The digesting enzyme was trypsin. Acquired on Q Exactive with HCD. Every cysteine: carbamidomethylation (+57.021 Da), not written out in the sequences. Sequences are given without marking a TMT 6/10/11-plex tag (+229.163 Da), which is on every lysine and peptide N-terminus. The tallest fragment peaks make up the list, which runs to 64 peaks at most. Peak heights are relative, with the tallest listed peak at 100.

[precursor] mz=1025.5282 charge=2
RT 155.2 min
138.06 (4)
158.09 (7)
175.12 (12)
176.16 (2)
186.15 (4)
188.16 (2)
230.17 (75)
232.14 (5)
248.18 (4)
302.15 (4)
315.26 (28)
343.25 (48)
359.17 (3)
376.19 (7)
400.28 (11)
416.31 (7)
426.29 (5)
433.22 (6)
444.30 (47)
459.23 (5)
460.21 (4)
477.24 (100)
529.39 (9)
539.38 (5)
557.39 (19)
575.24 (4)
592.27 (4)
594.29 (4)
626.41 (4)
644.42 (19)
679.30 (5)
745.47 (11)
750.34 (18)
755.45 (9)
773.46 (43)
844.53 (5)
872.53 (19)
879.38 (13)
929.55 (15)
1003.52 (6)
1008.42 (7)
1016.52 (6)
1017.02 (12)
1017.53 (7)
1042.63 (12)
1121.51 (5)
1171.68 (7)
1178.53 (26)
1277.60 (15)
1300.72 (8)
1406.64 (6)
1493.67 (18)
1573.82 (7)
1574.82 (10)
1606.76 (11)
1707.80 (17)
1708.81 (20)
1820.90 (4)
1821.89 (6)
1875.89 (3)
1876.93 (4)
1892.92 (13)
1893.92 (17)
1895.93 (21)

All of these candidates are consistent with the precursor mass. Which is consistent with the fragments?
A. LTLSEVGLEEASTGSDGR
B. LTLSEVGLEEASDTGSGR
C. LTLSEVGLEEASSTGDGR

Answer: B

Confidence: 99%
Explained peaks: y1-NH3 = 158.09, y1 = 175.12, tag ion = 230.17, y2 = 232.14, y3-NH3 = 302.15, a1 = 315.26, b1 = 343.25, y4-NH3 = 359.17, y4 = 376.19, a2 = 416.31, b2-H2O = 426.29, b2 = 444.30, y5-H2O = 459.23, y5-NH3 = 460.21, y5 = 477.24, a3 = 529.39, b3-H2O = 539.38, b3 = 557.39, y6-NH3 = 575.24, y6 = 592.27, b4-H2O = 626.41, b4 = 644.42, y7 = 679.30, a5 = 745.47, y8 = 750.34, b5-H2O = 755.45, b5 = 773.46, a6 = 844.53, b6 = 872.53, y9 = 879.38, b7 = 929.55, y10 = 1008.42, prec-H2O²⁺ = 1016.52, prec-NH3²⁺ = 1017.02, b8 = 1042.63, y11 = 1121.51, b9 = 1171.68, y12 = 1178.53, y13 = 1277.60, b10 = 1300.72, y14 = 1406.64, y15 = 1493.67, b13 = 1573.82, b13 isotope = 1574.82, y16 = 1606.76, y17 = 1707.80, y17 isotope = 1708.81